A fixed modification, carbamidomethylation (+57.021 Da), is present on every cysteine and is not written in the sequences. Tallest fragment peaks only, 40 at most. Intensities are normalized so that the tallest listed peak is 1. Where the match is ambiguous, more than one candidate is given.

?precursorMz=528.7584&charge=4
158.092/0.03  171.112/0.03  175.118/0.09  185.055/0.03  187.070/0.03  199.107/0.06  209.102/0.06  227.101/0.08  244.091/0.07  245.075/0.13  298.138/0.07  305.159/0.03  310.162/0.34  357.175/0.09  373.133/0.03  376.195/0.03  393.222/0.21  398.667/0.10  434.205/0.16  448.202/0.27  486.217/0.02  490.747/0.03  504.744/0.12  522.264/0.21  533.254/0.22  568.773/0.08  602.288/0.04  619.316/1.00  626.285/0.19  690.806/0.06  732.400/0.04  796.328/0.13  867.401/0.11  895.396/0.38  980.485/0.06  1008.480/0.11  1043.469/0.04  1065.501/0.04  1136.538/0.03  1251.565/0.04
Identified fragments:
* 619.316 = y_5
* 895.396 = b_9
* 310.162 = y_5^2
* 448.202 = b_9^2
* 533.254 = b_11^2
* 522.264 = y_4
* 393.222 = y_3
* 626.285 = b_13^2
* 796.328 = b_8
* 245.075 = DE internal
* 504.744 = b_10^2
* 867.401 = a_9
* 1008.480 = b_10
* 398.667 = b_8^2
* 175.118 = y_1
* 357.175 = IGAD internal
* 568.773 = b_12^2
* 227.101 = PE internal
* 244.091 = GAD internal
* 298.138 = PEA internal
* 199.107 = PE-CO internal
* 209.102 = b_2
* 690.806 = b_14^2
* 980.485 = a_10
* 1065.501 = b_11
* 602.288 = y_5-NH3
* 1251.565 = b_13
* 732.400 = y_6
* 305.159 = y_2-NH3
* 158.092 = y_1-NH3
* 171.112 = IG internal
* 1136.538 = b_12
* 373.133 = GADE internal
* 187.070 = AD internal
* 376.195 = y_3-NH3
Candidate peptides: {"AHDRDGSGVIGADELPEAFR": 0.99}
Elemental formula: C89H138N28O32
Mass error: +0.6 ppm
Intensity explained: 94%
From protein: Calpain small 1a (capns1a, U5YQT2)
Location: 128-147
Measured neutral mass: 2111.004 Da

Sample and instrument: This sample is of Sparus aurata origin. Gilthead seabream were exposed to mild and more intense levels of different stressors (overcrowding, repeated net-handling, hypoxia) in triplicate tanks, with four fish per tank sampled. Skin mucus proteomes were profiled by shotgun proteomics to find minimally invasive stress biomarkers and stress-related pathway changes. Conditions of this sample: material: skin mucus; treatment: hypoxia. The enzyme used for digestion was trypsin. Spectra from Q Exactive.